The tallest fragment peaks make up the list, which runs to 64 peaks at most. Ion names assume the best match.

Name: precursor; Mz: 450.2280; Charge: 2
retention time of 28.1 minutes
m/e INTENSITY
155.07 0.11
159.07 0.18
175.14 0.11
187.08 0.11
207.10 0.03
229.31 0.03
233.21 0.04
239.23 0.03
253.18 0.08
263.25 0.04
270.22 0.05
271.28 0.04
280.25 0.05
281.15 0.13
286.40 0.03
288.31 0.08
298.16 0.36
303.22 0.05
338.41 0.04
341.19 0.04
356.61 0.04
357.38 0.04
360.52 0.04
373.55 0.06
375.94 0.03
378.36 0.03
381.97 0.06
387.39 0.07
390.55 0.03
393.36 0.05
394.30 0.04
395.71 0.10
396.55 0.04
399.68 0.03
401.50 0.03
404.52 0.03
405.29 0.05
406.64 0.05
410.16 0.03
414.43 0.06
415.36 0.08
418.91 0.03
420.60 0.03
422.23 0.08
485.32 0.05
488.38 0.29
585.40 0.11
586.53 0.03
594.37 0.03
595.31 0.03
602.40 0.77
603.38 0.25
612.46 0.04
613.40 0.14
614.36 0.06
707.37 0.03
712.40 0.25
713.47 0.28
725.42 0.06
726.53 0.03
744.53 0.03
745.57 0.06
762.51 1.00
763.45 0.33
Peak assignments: y1 +R 175.14 | y2 +I 288.31 | y4 +SI 488.38 | y5 +N 602.40 | y6 +C(+57.02) 762.51 | b2 +HC(+57.02) 298.16 | b5 +NSI 612.46 | b6 +I 725.42 | y5-NH3 585.40 | y6-H2O 744.53 | b2-H2O 280.25 | b2-NH3 281.15 | b5-H2O 594.37 | b6-H2O 707.37 | y5-NH3 M+1 586.53 | y5 M+1 603.38 | b6 M+1 726.53 | y6 M+1 763.45
Possible identities:
1. HC(+57.02)NSIIR (0.99)
Elemental formula: C36H62N14O11S
Calculated mass: 898.4443 Da
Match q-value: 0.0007
Protein's organism: Drosophila melanogaster
Measured neutral mass: 898.441 Da

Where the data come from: Organism of origin: Drosophila melanogaster. Sample details: strain: S2; material: cells, immunoprecipitated gel band. The enzyme used for digestion was trypsin. Tandem mass spectra were obtained on LTQ Orbitrap Elite by means of CID fragmentation. Fragment m/z values are accurate only to about 0.5.